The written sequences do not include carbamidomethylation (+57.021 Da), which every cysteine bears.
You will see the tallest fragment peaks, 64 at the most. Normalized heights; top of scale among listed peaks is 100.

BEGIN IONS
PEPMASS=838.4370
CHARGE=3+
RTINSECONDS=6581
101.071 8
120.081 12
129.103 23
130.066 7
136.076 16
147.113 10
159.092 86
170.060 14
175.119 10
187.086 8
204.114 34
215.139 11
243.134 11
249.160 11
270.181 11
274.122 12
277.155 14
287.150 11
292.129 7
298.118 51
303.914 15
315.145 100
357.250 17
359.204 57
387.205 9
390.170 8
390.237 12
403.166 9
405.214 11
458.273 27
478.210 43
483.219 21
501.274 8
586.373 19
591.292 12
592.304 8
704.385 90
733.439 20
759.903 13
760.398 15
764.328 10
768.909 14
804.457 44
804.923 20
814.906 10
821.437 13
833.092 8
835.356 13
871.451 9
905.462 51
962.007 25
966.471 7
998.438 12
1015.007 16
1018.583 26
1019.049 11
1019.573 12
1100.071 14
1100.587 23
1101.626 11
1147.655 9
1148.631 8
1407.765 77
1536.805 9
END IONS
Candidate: WQYLLMAAEPYETIAFKVPSR
Assignment confidence: 0.99
Mods: none; Molecular formula: C119H177N27O31S; Monoisotopic mass: 2512.2825 Da; Share of listed intensity explained: 67%; Bond coverage: 12 of 20; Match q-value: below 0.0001; Protein match: Splicing factor 3A subunit 2 (Sf3a2, Q62203); Residues: 166-186; Organism: Mus musculus; Observed mass: 2512.289 Da; Order not fixed by the main ion series: W1-Q2, M6-A8, P10-Y11, E12-A15, P19-S20
Peak identities:
- 101.071: imm(Q)
- 120.081: imm(F)
- 136.076: imm(Y)
- 159.092: imm(W)
- 175.119: y1
- 215.139: internal TI
- 249.160: internal YL-CO
- 274.122: internal MAA
- 277.155: internal YL
- 287.150: a2
- 292.129: internal QY
- 298.118: b2-NH3
- 315.145: b2
- 359.204: y3
- 387.205: internal LMAA
- 390.170: internal EPY
- 390.237: internal YLL
- 403.166: internal MAAE
- 405.214: internal QYL
- 458.273: y4
- 478.210: b3
- 586.373: y5
- 591.292: b4
- 704.385: b5
- 733.439: y6
- 759.903: y13-H2O++
- 760.398: y13-NH3++
- 768.909: y13++
- 905.462: y16++
- 962.007: y17++
- 1100.071: y19++
- 1147.655: y10
- 1407.765: y12
- 1536.805: y13

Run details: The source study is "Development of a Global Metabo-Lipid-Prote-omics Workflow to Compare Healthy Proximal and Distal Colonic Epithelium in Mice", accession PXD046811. This one is from Mus musculus. Sample details: genotype: wild type; health: healthy. Enzyme used for proteolysis: trypsin. Run on Q Exactive HF-X, fragmented with HCD.